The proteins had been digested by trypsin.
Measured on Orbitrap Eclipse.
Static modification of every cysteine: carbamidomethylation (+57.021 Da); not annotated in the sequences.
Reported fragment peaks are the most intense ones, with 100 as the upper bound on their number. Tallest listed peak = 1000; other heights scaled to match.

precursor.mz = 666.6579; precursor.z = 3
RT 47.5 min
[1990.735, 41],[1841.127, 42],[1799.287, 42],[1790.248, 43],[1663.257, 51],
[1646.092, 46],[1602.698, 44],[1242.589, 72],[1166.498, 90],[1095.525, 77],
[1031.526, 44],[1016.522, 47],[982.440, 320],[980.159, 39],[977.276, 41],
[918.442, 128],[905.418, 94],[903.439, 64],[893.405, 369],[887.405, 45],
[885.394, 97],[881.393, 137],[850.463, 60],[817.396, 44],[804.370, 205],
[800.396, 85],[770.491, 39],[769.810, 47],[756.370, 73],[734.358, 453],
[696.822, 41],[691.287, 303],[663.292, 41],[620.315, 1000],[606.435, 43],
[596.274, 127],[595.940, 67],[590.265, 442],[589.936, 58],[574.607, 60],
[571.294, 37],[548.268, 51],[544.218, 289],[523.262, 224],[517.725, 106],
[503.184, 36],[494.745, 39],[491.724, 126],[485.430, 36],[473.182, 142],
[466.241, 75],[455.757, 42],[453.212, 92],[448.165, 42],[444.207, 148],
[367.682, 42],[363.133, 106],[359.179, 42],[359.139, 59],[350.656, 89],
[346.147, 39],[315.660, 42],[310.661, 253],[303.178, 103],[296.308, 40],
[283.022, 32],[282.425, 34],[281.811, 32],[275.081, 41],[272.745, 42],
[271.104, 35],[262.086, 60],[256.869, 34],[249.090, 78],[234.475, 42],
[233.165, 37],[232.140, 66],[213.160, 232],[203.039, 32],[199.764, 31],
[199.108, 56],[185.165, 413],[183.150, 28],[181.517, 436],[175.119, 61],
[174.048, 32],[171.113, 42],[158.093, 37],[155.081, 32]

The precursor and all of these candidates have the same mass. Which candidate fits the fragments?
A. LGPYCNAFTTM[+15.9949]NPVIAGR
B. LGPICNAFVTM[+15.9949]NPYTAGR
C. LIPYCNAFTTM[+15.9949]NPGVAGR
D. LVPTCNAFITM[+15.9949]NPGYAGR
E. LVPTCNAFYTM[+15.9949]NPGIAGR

Option: D; peptide: LVPTCNAFITM[+15.9949]NPGYAGR. The b and y ions that match come to 4 for A, 4 for B, 5 for C, 21 for D and 11 for E.

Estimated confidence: 99%
Fragment assignments: y6 at 620.315; y7 at 734.358; a2 at 185.165; y16^2 at 893.405; y9 at 982.440; int. PTCNAF at 691.287; int. PTCNA at 544.218; y6^2 at 310.661; b2 at 213.160; y5 at 523.262; int. PTCN at 473.182; y8 at 881.393; y9-CH4SO at 918.442; y16^3 13C at 596.274; y9^2 at 491.724; int. TM[+15.9949]N at 363.133; y3 at 303.178; int. TM[+15.9949] at 249.090; y10 at 1095.525; y4 at 466.241; b7 at 756.370; y11 at 1242.589; y16^3 at 595.940; y2 at 232.140; b8 at 903.439; y1 at 175.119; int. TC at 262.086; int. PTC at 359.139; int. PT at 199.108; y10^2 at 548.268; b9 at 1016.522; y8-CH4SO at 817.396; y10-CH4SO at 1031.526; y7^2 at 367.682; int. PT-CO at 171.113; int. CN at 275.081; b5 at 571.294; y1-NH3 at 158.093; int. PG at 155.081